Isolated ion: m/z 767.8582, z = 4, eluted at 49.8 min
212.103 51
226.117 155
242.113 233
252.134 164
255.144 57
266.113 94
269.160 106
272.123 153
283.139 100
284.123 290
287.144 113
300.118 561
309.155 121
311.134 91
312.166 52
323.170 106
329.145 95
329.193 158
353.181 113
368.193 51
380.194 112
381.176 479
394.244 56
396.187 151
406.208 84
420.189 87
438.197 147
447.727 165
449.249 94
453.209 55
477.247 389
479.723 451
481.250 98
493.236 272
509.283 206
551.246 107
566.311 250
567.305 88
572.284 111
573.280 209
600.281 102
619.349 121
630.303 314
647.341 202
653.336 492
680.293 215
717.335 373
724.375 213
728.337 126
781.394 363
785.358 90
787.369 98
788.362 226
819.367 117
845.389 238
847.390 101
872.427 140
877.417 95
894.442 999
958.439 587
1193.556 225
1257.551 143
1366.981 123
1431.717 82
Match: GLPGPPGAP(+15.99)GPQGFQGPPGEP(+15.99)GEP(+15.99)GASGP(+15.99)MGPR (prob. 15%) / GLPGPPGAP(+15.99)GPQGFQGPPGEP(+15.99)GEP(+15.99)GASGPM(+15.99)GPR (prob. 15%) / GLP(+15.99)GPPGAPGPQGFQGPPGEP(+15.99)GEP(+15.99)GASGP(+15.99)MGPR (prob. 5%)
The doubt is over which residue is modified.
Neutral mass: 3067.404 Da
Labelled peaks (first sequence): 226.117 -> internal PGA, 242.113 -> internal GAP(+15.99), 252.134 -> internal PGP, 255.144 -> y2-NH3, 266.113 -> internal PGE-H2O, 283.139 -> internal GPQ, 284.123 -> internal PGE, 287.144 -> y5++, 300.118 -> internal GEP(+15.99), 309.155 -> internal GPPG, 312.166 -> y3-NH3, 323.170 -> internal PPGA, 329.145 -> internal P(+15.99)GAS, 329.193 -> y3, 380.194 -> internal QGPP, 381.176 -> internal PPGE, 396.187 -> internal P(+15.99)GPQ, 406.208 -> internal PGPPG, 453.209 -> internal P(+15.99)GPQG, 477.247 -> internal PGPPGA, 479.723 -> y10++, 493.236 -> internal PPGAP(+15.99)G, 551.246 -> internal PPGEP(+15.99)G, 573.280 -> y5, 630.303 -> y6, 717.335 -> y7, 788.362 -> y8, 819.367 -> y17++, 845.389 -> y9, 958.439 -> y10, 1257.551 -> y13, 1431.717 -> b16

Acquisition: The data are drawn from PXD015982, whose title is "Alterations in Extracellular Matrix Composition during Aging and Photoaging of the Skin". This one is from Homo sapiens. Recorded for this sample: material: skin, hip; extract: insoluble ECM fraction (CNBr digest). Proteolysis: trypsin. For these measurements the instrument was LTQ Orbitrap Velos.